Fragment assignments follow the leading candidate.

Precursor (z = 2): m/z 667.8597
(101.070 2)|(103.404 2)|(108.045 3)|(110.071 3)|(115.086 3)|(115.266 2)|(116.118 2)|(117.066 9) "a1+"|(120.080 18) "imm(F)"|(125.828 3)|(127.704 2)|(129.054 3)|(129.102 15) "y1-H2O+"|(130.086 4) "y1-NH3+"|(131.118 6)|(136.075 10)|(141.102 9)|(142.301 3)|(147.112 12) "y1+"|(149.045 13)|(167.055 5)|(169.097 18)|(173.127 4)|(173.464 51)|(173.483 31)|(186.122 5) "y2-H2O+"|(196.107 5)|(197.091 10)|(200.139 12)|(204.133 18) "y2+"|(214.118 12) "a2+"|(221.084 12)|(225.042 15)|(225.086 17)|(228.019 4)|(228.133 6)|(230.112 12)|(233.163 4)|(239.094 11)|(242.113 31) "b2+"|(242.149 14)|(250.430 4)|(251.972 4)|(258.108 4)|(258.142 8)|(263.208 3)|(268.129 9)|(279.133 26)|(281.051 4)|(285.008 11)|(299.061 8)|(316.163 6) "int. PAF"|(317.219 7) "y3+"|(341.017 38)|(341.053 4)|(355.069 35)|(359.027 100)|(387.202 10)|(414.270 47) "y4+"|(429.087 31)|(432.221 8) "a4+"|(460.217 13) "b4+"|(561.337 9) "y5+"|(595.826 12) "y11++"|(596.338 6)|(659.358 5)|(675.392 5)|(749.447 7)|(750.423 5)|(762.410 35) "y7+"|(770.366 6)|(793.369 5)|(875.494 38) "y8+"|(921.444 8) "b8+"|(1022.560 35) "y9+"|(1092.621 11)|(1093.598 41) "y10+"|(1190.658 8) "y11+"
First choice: (cam)-SPAFLSNFPLGK
Confidence: 75%
Neutral mass: 1333.705 Da

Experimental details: This one is from Labeo rohita. SDS lysis, FASP trypsin digestion, C18 tip cleanup; 1 ug peptides on Easy-nLC 1200 with Orbitrap Fusion, 120 min gradient, DDA, label-free quantification. Proteins were subjected to digestion with trypsin. Measured on Orbitrap Fusion (HCD).